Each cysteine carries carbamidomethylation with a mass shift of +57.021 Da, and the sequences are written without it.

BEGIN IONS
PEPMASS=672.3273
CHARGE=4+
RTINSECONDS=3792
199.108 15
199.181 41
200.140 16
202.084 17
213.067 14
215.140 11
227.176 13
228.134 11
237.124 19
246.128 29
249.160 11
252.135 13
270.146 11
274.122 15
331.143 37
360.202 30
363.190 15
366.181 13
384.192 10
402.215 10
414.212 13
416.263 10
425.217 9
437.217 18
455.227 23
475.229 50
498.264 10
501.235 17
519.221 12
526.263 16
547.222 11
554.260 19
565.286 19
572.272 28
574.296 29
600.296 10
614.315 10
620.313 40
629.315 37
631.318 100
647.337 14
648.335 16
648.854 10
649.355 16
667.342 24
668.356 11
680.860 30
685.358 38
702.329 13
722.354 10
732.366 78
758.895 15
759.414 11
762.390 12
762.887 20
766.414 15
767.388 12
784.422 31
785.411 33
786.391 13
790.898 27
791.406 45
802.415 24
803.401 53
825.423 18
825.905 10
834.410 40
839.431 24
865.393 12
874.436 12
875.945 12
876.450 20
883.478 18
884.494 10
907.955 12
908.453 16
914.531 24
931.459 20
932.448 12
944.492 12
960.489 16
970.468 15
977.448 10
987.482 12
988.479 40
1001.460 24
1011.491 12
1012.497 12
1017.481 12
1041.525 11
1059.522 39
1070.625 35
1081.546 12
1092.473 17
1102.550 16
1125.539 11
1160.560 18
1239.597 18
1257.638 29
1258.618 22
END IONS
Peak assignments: int(GGS) 202.08, int(PTA-H2O) 252.14, int(PTA) 270.15, int(SGW) 331.14, y(3) 360.20, int(PTAGG) 384.19, b(6)-H2O 425.22, int(PTAGGA) 455.23, y(4) 475.23, b(7)-H2O 554.26, b(7) 572.27, y(5) 574.30, y(14)-H2O²⁺ 620.31, y(14)²⁺ 629.32, y(6) 631.32, b(8)-H2O 667.34, b(8) 685.36, y(15)²⁺ 722.35, y(7) 732.37, b(9)-H2O 766.41, b(9) 784.42, y(8) 803.40, y(9) 874.44, b(10) 883.48, y(10) 931.46, y(11)-H2O 970.47, y(11) 988.48, y(12)-H2O 1041.53, y(12) 1059.52, b(12)-H2O 1081.55, y(13) 1160.56, y(14)-H2O 1239.60, y(14) 1257.64
Ranking:
  AGGGSLEIVVSESGWPTAGGAATGVDNAR - 0.90
Modifications: none | Chemical formula: C113H180N34O42 | Bonds covered: 17 of 28 | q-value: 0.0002 | Residues whose order the peaks leave open: A1-E7, S11-G14, N27-R29

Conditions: Recorded for this sample: organism: Arabidopsis thaliana; strain: Columbia; material: submerged culture medium; genotype: wild type; medium: B5 liquid medium with 1% sucrose; extract: Lys-C/trypsin digest. Cleaved with trypsin. Instrument: Q Exactive, HCD.